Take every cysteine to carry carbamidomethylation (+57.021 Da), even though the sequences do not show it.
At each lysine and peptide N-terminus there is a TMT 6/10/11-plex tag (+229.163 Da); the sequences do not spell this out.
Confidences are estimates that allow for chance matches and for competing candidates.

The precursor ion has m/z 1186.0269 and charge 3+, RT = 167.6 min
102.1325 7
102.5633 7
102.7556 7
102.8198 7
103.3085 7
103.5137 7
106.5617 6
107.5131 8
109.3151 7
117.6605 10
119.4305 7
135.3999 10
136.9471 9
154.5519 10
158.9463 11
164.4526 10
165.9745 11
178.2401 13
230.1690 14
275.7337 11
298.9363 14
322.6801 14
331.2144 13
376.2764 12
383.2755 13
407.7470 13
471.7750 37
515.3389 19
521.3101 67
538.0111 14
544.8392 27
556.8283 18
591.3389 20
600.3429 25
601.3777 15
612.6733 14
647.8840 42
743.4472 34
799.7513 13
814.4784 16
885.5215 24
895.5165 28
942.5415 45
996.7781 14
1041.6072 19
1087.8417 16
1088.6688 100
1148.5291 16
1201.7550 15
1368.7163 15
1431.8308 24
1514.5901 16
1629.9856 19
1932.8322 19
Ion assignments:
- y5, 1088.6688
- b8, 942.5415
- b5, 743.4472
- y5^2, 544.8392
- b7, 885.5215
- y8, 1431.8308
- b3, 515.3389
- b9, 1041.6072
- y10, 1629.9856
- b6, 814.4784
- y6^2, 601.3777
- y6, 1201.7550
- intact tag, 230.1690
- b1, 331.2144
- y1, 376.2764
Rank 1: TALLDAAGVASLLTTAEVVVTEIPKEEK
Confidence in the match: high
Formula: C151[13C]12H278N33[15N]3O50
Theoretical neutral mass: 3555.0631 Da
Intensity explained: 40%
Cleavages seen: 12 of 27
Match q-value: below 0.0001
From protein: 60 kDa heat shock protein, mitochondrial (A0ABI7YC12)
Precursor neutral mass: 3555.059 Da

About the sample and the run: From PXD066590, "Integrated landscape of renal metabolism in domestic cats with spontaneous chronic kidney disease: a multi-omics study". Sample organism: Felis catus. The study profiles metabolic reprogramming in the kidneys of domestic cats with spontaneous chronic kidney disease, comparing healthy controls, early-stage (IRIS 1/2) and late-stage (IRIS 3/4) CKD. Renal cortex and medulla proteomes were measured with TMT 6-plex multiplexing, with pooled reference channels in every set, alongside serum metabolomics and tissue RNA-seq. Experimental condition: material: kidney cortex. The sample was digested using trypsin. Mass spectrometer used: Orbitrap Fusion Lumos.